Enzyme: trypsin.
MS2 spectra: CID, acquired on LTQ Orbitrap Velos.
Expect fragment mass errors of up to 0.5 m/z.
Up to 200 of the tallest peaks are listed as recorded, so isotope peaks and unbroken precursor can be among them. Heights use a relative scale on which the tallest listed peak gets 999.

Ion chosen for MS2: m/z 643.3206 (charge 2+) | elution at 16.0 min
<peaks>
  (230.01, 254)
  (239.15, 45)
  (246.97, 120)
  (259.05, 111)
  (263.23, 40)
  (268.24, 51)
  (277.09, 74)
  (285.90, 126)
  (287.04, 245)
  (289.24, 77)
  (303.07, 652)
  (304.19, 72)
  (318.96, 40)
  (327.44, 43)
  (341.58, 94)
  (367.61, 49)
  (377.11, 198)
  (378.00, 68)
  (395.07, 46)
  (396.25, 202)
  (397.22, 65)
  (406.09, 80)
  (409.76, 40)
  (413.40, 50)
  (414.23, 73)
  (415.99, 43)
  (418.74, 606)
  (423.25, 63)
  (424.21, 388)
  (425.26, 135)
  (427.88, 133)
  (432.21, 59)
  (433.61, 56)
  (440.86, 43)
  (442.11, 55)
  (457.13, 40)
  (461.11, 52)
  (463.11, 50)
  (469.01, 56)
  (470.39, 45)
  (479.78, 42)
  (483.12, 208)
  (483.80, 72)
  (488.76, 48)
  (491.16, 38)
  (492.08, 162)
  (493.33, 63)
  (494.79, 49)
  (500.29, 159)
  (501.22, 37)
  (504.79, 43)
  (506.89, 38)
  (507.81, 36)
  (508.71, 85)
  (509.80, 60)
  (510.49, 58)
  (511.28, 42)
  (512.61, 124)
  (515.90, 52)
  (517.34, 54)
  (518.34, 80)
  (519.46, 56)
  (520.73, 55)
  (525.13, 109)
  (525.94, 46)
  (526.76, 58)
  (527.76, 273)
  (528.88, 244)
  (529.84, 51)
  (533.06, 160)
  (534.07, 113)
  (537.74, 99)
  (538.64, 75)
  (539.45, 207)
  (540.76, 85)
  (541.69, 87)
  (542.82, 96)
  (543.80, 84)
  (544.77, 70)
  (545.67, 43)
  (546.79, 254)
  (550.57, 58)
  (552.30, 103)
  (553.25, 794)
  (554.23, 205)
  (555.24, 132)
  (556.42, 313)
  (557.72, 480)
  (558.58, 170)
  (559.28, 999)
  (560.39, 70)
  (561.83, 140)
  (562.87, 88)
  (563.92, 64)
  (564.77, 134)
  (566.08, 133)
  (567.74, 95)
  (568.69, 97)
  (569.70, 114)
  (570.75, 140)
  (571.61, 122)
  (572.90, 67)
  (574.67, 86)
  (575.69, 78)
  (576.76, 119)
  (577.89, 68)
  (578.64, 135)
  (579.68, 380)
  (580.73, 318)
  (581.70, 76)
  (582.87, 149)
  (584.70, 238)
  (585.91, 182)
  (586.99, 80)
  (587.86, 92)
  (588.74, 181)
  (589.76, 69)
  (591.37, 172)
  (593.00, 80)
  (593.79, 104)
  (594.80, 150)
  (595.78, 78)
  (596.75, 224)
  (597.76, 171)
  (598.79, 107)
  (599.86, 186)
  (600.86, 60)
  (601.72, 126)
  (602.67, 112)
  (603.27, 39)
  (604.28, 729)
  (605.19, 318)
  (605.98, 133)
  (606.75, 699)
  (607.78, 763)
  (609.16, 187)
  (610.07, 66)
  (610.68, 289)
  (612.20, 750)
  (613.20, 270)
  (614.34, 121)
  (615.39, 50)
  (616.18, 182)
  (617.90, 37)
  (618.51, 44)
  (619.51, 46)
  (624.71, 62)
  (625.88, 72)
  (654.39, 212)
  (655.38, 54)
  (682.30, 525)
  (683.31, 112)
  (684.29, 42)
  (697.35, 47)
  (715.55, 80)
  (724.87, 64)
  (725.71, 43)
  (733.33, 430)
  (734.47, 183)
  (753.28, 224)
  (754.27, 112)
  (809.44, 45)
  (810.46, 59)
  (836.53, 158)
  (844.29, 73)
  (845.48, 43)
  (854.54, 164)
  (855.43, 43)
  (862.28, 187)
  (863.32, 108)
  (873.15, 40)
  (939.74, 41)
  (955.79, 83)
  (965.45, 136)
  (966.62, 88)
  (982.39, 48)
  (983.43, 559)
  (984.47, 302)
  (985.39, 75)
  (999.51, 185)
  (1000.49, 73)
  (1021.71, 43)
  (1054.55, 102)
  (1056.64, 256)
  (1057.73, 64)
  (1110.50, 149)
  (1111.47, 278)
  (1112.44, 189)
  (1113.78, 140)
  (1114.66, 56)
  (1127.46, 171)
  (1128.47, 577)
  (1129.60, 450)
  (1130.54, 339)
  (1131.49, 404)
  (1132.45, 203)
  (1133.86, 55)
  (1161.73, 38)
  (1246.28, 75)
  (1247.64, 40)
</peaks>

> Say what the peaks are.
303.07 is y3 +AGR | 432.21 is y4 +E | 604.28 is y6 +AT | 733.33 is y7 +E | 862.28 is y8 +E | 999.51 is y9 +H | 287.04 is b1 +[TMT6plex]-G | 424.21 is b2 +H | 553.25 is b3 +E | 682.30 is b4 +E | 753.28 is b5 +A | 983.43 is b7 +TE | 1054.55 is b8 +A | 1111.47 is b9 +G | 556.42 is b9^2 | 982.39 is y9-17 | 965.45 is b7-18 | 396.25 is a2 | 425.26 is b2 isotope | 554.23 is b3 isotope | 605.19 is y6 isotope | 683.31 is b4 isotope | 734.47 is y7 isotope | 754.27 is b5 isotope | 863.32 is y8 isotope | 966.62 is b7-18 isotope | 984.47 is b7 isotope | 1000.49 is y9 isotope | 1112.44 is b9 isotope

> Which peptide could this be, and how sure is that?
[TMT6plex]-GHEEATEAGR
Match confidence: confident, 99%

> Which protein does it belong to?
Phosphoglycerate mutase (PCAL00307_LOCUS13447, A0A7S3ZYP2), residues 48 to 57; the same sequence is also encoded elsewhere (other genes: 1).

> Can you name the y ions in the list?
y3, y4, y6, y7, y8 and y9.